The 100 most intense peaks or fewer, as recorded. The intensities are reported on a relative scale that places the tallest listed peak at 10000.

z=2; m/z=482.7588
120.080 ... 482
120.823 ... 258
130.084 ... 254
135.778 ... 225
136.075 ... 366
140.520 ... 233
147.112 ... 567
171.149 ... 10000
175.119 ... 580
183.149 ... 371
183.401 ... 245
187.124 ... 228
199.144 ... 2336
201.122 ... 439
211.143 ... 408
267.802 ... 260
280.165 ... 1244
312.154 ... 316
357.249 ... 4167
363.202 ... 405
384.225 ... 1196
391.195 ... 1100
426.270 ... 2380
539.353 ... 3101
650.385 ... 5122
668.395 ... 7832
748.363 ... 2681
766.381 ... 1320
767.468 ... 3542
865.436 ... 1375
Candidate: VVELS(+79.97)PLK
Certainty: 99%
Could also be: none close
Modifications: phosphorylation on S5
Chemical formula: C41H74N9O15P
Calculated mass: 963.5042 Da
Precursor error: -1.2 ppm
Explained intensity: 74%
Backbone bonds with an ion: 4 of 7
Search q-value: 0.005
Species: Homo sapiens
Neutral mass: 963.503 Da
Peaks accounted for:
a2	171.149
y6-H3PO4	668.395
y3	357.249
y7-H3PO4	767.468
y5-H3PO4	539.353
y6-H2O	748.363
y4-H3PO4	426.270
b2	199.144
y7	865.436
y1	147.112
internal PL	211.143
internal PL-CO	183.149
y1-NH3	130.084

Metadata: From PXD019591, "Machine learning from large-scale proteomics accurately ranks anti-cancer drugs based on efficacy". The analysed material came from Homo sapiens. Sample conditions: material: cancer cell line. The sample was digested using trypsin. Measurements were performed with Q Exactive Plus as the instrument.